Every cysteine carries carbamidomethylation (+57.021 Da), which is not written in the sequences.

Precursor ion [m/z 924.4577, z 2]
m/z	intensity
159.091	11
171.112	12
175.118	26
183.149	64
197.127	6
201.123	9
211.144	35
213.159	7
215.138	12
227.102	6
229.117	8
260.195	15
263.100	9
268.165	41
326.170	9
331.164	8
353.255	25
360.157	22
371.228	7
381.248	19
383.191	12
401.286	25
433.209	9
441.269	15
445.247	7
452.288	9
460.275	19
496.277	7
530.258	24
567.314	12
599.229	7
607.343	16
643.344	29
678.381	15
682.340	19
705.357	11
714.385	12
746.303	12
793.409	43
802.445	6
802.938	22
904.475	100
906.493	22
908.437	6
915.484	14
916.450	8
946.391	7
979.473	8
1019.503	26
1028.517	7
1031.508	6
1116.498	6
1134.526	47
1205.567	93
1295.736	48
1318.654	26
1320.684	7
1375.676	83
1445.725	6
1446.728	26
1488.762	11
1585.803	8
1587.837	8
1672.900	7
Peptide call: FDPLGLADDPEAFAELK (prob. 0.99)
Chemical formula: C85H126N18O28; Cleavages seen: 12 of 16; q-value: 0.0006; Precursor neutral mass: 1846.901 Da; Residues whose order the peaks leave open: F1-D2, P10-E11, A14-E15, L16-K17
Peak identities: y2+ (260.195), y4+ (460.275), y5+ (607.343), y6+ (678.381), y8+ (904.475), y9+ (1019.503), y10+ (1134.526), y11+ (1205.567), y12+ (1318.654), y13+ (1375.676), y14+ (1488.762), y15+ (1585.803), y15++ (793.409), b2+ (263.100), b3+ (360.157), b5+ (530.258), b6+ (643.344), b7+ (714.385), y3-H2O+ (371.228), internal LG (171.112), internal PL-CO (183.149), internal PL (211.144), internal PE (227.102), internal PLG (268.165), internal DPL (326.170), internal PLGL (381.248), internal DPLG (383.191), internal PLGLA (452.288), internal PLGLAD (567.314)

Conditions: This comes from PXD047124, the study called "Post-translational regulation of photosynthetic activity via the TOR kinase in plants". Sample organism: Nicotiana benthamiana. Recorded for this sample: material: leaf; treatment: biotin labelling; time: 30 min; extract: streptavidin enrichment of biotinylated proteins. Peptides were generated by digestion with trypsin. Tandem mass spectra were obtained on Q Exactive by means of HCD fragmentation.